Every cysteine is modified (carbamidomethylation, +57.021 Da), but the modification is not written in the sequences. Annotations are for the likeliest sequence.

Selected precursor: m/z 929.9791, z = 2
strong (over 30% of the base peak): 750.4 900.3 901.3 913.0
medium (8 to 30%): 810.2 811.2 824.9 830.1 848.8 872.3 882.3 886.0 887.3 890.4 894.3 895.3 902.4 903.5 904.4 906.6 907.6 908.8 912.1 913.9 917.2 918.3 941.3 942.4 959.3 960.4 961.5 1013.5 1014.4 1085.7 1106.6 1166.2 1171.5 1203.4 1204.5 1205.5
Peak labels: y9 900.3 | y10 +L 1013.5 | y12 +SA 1171.5 | b10 959.3 | b10-18 941.3 | b10 iso1 960.4 | y10 iso1 1014.4
Best match: EASIADTSALPQLSGVGSR (prob. 60%)
Measured neutral mass: 1857.944 Da

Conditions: The protease here was trypsin. Fragmentation was carried out by CID. Expect fragment mass errors of up to 0.5 m/z.